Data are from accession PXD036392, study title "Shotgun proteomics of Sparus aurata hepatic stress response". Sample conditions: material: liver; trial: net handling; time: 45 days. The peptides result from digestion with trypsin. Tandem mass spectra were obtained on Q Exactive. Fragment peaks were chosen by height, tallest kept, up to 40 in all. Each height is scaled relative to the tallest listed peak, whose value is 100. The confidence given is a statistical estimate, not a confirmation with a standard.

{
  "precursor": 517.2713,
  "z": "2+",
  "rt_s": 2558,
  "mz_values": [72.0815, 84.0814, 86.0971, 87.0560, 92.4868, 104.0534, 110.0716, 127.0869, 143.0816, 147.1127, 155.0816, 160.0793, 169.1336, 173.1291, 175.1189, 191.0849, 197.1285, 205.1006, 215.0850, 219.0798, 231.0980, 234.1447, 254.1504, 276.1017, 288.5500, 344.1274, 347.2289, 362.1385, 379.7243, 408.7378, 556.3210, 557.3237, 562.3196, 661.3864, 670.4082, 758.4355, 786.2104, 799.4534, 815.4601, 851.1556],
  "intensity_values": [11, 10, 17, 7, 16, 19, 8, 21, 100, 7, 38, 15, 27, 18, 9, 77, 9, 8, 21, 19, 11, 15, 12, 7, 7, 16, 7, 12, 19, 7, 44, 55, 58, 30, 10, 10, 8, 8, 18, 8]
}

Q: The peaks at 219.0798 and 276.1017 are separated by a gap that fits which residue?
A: Gap 57.0219: glycine (G), residue mass 57.0215.

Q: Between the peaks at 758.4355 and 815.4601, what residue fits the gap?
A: A residue mass of 57.0215, that of glycine (G), matches the observed gap of 57.0246.

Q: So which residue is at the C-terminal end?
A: K (lysine).

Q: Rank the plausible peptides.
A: SMGPVGSALSK [firm]

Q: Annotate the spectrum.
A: 147.11 (y_1); 234.14 (y_2); 347.23 (y_3); 562.32 (y_6); 661.39 (y_7); 758.44 (y_8); 379.72 (y_8 2+); 815.46 (y_9); 219.08 (b_2); 276.10 (b_3); 191.08 (a_2); 254.15 (int GPV); 72.08 (imm(V)); 84.08 (imm(K-NH3)); 86.10 (imm(L/I)); 104.05 (imm(M))

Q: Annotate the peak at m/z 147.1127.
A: That's y_1 at m/z 147.1127, in other words the last residue (K), charge 1+.

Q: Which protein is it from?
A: phosphoenolpyruvate carboxykinase (GTP) (LOC115570473, A0A671VR66), residues 157 to 167.

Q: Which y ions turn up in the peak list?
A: y1, y2, y3, y6, y7, y8 and y9.